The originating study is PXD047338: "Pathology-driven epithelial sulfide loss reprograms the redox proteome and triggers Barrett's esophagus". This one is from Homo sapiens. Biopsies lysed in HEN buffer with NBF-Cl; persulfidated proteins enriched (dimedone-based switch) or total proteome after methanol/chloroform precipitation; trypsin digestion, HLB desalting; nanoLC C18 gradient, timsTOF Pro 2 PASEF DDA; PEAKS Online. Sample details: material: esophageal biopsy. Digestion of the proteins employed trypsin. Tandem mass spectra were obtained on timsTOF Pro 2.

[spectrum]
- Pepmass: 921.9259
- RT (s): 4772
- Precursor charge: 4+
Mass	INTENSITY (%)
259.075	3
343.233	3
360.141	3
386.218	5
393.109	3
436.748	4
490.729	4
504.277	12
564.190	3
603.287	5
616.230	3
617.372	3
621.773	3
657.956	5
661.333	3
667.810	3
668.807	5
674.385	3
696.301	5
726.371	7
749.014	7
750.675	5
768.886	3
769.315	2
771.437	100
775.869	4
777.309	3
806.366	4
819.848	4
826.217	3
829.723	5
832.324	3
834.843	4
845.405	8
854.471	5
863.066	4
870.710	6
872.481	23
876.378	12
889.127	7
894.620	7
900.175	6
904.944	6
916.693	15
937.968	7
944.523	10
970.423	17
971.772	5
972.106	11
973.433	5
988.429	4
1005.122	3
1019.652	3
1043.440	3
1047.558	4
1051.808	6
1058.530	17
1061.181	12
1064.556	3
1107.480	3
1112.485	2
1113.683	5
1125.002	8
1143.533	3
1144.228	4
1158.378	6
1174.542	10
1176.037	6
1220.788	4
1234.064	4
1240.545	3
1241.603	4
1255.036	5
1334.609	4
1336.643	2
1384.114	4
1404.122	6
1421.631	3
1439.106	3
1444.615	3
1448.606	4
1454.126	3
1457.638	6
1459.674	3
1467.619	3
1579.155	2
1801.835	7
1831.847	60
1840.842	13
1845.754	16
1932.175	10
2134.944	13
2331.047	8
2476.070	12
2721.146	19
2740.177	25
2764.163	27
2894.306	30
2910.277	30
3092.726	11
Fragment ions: 771.437 = y_7 | 872.481 = y_8 | 1058.530 = y_10 | 876.378 = b_22³⁺ | 504.277 = y_4 | 972.106 = b_25³⁺ | 1457.638 = b_25²⁺ | 1176.037 = b_20²⁺ | 603.287 = y_11²⁺ | 386.218 = y_7²⁺ | 854.471 = y_8-H2O | 1334.609 = y_12 | 436.748 = y_8²⁺ | 1448.606 = b_25-H2O²⁺ | 1459.674 = y_26²⁺ | 1240.545 = b_21²⁺ | 674.385 = y_6 | 617.372 = y_5 | 667.810 = y_12²⁺
Top candidate: KNHEEEMKEFSNQVVGQVNVEM(ox)DATPGIDLTR with an aluminium ion in place of three protons (+23.958 Da); the site is not settled - 40%
Precursor neutral mass: 3683.674 Da